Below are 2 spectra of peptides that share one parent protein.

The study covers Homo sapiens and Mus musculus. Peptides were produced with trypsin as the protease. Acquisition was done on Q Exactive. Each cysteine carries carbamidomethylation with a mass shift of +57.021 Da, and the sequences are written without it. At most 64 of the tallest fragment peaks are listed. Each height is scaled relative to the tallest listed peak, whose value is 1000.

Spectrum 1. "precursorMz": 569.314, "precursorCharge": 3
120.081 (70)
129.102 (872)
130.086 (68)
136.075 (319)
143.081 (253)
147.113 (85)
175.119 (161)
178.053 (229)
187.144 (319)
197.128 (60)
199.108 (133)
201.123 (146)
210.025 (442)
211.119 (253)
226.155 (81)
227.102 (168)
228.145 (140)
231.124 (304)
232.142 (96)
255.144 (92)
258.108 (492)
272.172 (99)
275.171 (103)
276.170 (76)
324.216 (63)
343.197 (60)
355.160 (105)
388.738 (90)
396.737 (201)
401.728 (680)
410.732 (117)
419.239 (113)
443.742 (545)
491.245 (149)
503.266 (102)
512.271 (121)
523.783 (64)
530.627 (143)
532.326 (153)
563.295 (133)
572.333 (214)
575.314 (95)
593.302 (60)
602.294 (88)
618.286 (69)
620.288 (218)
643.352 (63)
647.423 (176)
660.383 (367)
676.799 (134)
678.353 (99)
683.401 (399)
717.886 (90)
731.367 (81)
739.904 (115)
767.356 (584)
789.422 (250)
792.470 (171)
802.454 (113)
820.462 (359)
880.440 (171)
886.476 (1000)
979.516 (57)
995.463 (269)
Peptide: ARPVMKHPEQIFPR - near certain
Fragment annotation:
120.081 imm. F
175.119 y1+
197.128 internal PV
199.108 internal PE-CO
211.119 b2-NH3+
227.102 internal PE
228.145 b2+
255.144 y2-NH3+
258.108 internal EQ
272.172 y2+
355.160 internal PEQ
401.728 b7-H2O++
410.732 b7++
419.239 y3+
443.742 y7++
503.266 y8-H2O++
512.271 y8++
523.783 b9++
532.326 y4+
643.352 y5-NH3+
660.383 y5+
683.401 b6+
717.886 b12++
739.904 y12++
789.422 y6+
792.470 a7+
802.454 b7-H2O+
820.462 b7+
886.476 y7+

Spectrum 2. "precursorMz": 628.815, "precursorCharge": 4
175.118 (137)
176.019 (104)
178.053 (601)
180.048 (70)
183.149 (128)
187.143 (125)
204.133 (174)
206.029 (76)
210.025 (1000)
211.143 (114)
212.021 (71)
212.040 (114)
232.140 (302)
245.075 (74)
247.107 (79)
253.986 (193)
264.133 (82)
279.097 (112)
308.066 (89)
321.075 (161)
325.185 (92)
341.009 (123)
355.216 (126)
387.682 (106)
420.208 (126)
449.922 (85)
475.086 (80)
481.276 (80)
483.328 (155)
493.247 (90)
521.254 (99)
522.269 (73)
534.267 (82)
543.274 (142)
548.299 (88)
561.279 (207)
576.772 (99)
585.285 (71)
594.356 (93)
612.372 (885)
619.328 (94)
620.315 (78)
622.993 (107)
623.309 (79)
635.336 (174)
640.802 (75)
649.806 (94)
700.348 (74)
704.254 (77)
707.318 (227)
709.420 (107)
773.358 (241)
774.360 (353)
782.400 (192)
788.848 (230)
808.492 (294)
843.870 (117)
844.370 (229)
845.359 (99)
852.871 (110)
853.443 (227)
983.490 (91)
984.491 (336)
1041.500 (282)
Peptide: KQLIEPVQYDEQGMAFSKSEGK - near certain
Fragment annotation:
204.133 y2+
245.075 internal DE
279.097 internal YD
325.185 internal PVQ
355.216 b6++
420.208 y4+
483.328 b4+
521.254 y10++
548.299 y5+
576.772 y11-NH3++
585.285 y11++
594.356 b5-H2O+
612.372 b5+
635.336 y6+
640.802 y12-H2O++
649.806 y12++
707.318 y13++
709.420 b6+
782.400 y7+
788.848 y14++
808.492 b7+
843.870 y15-H2O++
844.370 y15-NH3++
852.871 y15++
853.443 y8+
984.491 y9+
1041.500 y10+

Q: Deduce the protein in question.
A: Small ribosomal subunit protein uS9m (MRPS9, P82933, Homo sapiens).

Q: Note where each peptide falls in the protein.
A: ARPVMKHPEQIFPR (121-134), KQLIEPVQYDEQGMAFSKSEGK (254-275).

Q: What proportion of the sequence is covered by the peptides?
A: 9% of the protein: 36 of 396 residues.